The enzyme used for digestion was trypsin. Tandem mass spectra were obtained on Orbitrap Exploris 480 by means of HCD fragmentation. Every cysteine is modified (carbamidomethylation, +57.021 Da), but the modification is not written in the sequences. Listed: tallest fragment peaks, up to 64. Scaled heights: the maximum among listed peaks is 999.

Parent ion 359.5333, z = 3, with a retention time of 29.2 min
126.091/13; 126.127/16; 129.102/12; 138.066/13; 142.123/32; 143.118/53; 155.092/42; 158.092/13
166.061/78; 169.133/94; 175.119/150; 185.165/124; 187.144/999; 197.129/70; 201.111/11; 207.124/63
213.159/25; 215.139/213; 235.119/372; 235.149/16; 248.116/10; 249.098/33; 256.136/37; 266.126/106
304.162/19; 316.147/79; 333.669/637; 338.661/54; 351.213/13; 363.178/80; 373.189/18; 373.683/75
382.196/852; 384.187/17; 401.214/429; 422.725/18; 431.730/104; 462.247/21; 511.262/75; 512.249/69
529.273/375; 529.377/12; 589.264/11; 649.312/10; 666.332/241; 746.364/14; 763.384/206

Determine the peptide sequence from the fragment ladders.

Precursor: m/z 359.5333; charge: 3+; neutral mass: 1075.578 Da.

The y ladder begins at 19.018 (water plus a proton) and is read from the C-terminus:
y1 175.119: +156.101 = R
y2 304.162: +129.043 = E
y3 401.214: +97.052 = P
y4 529.273: +128.059 = Q
y5 666.332: +137.059 = H
y6 763.384: +97.052 = P
End of the y ladder to MH+: 313.20 = residues not identified by this step

These steps get as far as (313.20 Da)PHQPER, leaving the gaps open.

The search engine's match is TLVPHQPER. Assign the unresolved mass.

TLV accounts for the 313.20 gap (calc. 313.200).
The peptide's calculated mass is 1075.577 Da.

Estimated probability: 0.99
Assigned peaks:
175.119 y1
304.162 y2
401.214 y3
201.111 y3++
529.273 y4
666.332 y5
333.669 y5++
763.384 y6
382.196 y6++
431.730 y7++
215.139 b2
158.092 y1-NH3
384.187 y3-NH3
511.262 y4-H2O
512.249 y4-NH3
256.136 y4-H2O++
649.312 y5-NH3
746.364 y6-NH3
373.189 y6-H2O++
373.683 y6-NH3++
422.725 y7-H2O++
197.129 b2-H2O
187.144 a2
185.165 int LV-CO
207.124 int PH-CO
213.159 int LV
235.119 int PH
266.126 int HQ
363.178 int PHQ
462.247 int VPHQ